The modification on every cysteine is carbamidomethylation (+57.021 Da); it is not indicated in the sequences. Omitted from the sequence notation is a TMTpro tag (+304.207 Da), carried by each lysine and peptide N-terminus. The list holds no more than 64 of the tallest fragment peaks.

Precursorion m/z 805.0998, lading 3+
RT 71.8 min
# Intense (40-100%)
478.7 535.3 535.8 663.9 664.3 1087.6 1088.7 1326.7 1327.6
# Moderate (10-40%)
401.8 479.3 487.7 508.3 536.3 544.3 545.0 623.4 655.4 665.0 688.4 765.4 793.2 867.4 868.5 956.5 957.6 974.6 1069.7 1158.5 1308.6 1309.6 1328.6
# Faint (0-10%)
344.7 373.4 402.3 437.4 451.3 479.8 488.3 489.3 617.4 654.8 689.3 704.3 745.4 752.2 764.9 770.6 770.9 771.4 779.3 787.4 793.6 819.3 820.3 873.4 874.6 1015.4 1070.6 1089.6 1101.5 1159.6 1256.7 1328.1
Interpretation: ALQAGGATLPAGSFDEDGK (confidence 0.99)
Chemical formula: C93[13C]14H171N23[15N]4O35
Calculated monoisotopic mass: 2412.2782 Da
Cleavages seen: 13 of 18
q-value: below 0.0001
Source protein: RND multidrug efflux transporter, Acriflavin resistance protein (KY5_2148c, A0A291Q6M6)
Protein positions: 205-223
Taxon: Streptomyces formicae
Measured neutral mass: 2412.278 Da
Order not shown by the fragments: A1-Q3, P10-A11, S13-F14, D15-E16
Peak labels: 401.8 -> b6^2 | 437.4 -> b7^2 | 451.3 -> y1 | 487.7 -> b8^2 | 508.3 -> y2 | 535.3 -> b9-H2O^2 | 544.3 -> b9^2 | 617.4 -> b3 | 623.4 -> y3 | 654.8 -> y10-H2O^2 | 663.9 -> y10^2 | 688.4 -> b4 | 689.3 -> b4+i | 745.4 -> b5 | 764.9 -> b14-H2O^2 | 770.9 -> y12^2 | 867.4 -> y5 | 868.5 -> y5+i | 873.4 -> b7 | 874.6 -> b7+i | 956.5 -> b8-H2O | 957.6 -> b8-H2O+i | 974.6 -> b8 | 1069.7 -> b9-H2O | 1087.6 -> b9 | 1088.7 -> b9+i | 1101.5 -> y7 | 1158.5 -> y8 | 1159.6 -> y8+i | 1308.6 -> y10-H2O | 1309.6 -> y10-NH3 | 1326.7 -> y10 | 1327.6 -> y10+i

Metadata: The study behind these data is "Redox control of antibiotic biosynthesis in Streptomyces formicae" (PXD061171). The biological source of the sample is Streptomyces formicae. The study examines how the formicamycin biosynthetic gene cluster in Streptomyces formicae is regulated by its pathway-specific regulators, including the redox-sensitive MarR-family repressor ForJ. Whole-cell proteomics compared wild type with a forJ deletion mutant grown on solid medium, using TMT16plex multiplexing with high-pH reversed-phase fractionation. Sample details: material: whole-cell biomass; medium: SFM agar; time: 5 days growth. Enzyme: trypsin. Tandem mass spectra were obtained on Orbitrap Eclipse by means of CID fragmentation. Fragment masses are of low resolution, good to about 0.5 m/z.